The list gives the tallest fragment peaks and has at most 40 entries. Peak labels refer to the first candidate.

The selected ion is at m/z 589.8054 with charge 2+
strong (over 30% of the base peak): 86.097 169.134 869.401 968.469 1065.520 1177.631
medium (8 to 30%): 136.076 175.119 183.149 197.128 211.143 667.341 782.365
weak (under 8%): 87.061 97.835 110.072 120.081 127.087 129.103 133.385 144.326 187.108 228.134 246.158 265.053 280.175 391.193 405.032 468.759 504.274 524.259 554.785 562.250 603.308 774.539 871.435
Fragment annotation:
| m/z | ion |
|---|---|
| 175.119 | y1 +R |
| 391.193 | y3 +SE |
| 504.274 | y4 +L |
| 667.341 | y5 +Y |
| 782.365 | y6 +D |
| 869.401 | y7 +S |
| 968.469 | y8 +V |
| 1065.520 | y9 +P |
| 211.143 | b2 +IP |
| 524.259 | y9-H2O^2 |
| 183.149 | a2 |
| 169.134 | int(PV-CO) |
| 187.108 | int(VS) |
| 197.128 | int(PV) |
| 562.250 | int(PVSDY) |
| 86.097 | immonium L/I |
| 136.076 | immonium Y |
Peptide: IPVSDYLSER
Assignment confidence: 0.99
Modified residues: none; Molecular formula: C52H83N13O18; Precursor mass error: -1.4 ppm; Share of listed intensity explained: 79%; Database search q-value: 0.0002

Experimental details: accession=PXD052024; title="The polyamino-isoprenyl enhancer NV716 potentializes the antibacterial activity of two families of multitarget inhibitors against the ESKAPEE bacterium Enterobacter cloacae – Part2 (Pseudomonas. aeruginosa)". Sampled organism(s): Pseudomonas aeruginosa BWHPSA046. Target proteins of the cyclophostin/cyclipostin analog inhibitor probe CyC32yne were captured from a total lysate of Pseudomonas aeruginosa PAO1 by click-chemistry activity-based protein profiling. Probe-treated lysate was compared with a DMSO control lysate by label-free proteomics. Sample details: strain: PAO1; material: total cell lysate; extract: streptavidin enrichment of desthiobiotin-clicked proteins. The protease used was trypsin. MS used: Q Exactive Plus. Processing: isotope clusters collapsed and converted to charge 1; other peaks left as measured.